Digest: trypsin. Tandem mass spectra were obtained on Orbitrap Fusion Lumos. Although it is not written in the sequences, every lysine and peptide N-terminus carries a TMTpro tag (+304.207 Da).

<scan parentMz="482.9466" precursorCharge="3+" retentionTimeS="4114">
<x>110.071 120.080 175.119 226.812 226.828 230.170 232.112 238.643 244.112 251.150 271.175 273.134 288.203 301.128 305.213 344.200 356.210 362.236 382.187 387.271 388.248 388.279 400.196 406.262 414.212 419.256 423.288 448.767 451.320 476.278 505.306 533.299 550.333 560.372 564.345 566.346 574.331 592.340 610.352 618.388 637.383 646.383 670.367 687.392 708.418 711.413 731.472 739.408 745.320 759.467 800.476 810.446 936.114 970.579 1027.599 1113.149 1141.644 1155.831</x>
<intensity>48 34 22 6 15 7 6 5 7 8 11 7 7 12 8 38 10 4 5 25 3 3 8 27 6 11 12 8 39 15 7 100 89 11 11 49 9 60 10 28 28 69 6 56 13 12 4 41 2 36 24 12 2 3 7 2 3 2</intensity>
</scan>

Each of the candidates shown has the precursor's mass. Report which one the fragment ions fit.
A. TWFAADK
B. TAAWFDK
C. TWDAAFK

A fits best. Matched b and y ions by option: 8 for A, 3 for B and 3 for C.

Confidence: 99%
Matched peaks: 120.080 is immonium F, 305.213 is whole tag, 406.262 is b1, 451.320 is y1, 564.345 is a2, 566.346 is y2, 574.331 is b2-H2O, 592.340 is b2, 637.383 is y3, 708.418 is y4, 711.413 is a3, 739.408 is b3, 810.446 is b4
Probably mixed in: NGGILHYVLR/3 at m/z 482.62, with 175.119 is y1, 288.203 is y2, 387.271 is y3, 476.278 is b2, 533.299 is b3, 550.333 is y4, 646.383 is b4, 687.392 is y5, 759.467 is b5, 800.476 is y6, 970.579 is y8, 1027.599 is y9